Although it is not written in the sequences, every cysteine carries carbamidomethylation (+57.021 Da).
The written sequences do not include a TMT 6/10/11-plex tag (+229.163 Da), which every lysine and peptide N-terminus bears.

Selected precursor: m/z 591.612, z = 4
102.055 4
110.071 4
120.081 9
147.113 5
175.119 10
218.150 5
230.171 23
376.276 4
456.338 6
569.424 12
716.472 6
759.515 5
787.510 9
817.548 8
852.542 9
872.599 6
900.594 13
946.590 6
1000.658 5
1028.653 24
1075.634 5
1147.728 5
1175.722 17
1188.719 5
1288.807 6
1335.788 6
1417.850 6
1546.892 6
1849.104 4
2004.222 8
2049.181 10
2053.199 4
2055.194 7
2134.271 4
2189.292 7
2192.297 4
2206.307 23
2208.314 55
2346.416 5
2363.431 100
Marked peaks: y1 at 175.119, y5 at 817.548, y6 at 946.590, y7 at 1075.634, y8 at 1188.719, y9 at 1335.788, b2 at 716.472, b3 at 787.510, b4 at 900.594, b5 at 1028.653, b6 at 1175.722, b7 at 1288.807, b8 at 1417.850, b9 at 1546.892, a3 at 759.515, a4 at 872.599, a5 at 1000.658, a6 at 1147.728, p at 2363.431, Imm-E at 102.055, Imm-F at 120.081, whole tag at 230.171
Suggested sequence: EKALQFLEEVKVSR [high]
Modified residues: only the fixed ones
Chemical formula: C99[13C]12H186N23[15N]3O29
Matched intensity: 62%
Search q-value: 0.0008
Precursor neutral mass: 2362.419 Da
Order taken from the database: E1-K2, V10-S13

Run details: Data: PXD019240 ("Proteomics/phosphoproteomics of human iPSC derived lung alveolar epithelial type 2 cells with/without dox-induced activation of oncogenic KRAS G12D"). This one is from Homo sapiens. Sample details: strain: iPSC line with NKX2-1 GFP and SFTPC tdTomato reporters; material: iPSC-derived alveolar epithelial type 2 cells; genotype: doxycycline-inducible KRAS G12D in AAVS1; extract: whole proteome; tmt mix: doxycycline vs vehicle. The digest was prepared with trypsin. Run on Q Exactive HF-X. Fragment m/z values are singly charged equivalents where a charge could be assigned, and as recorded otherwise.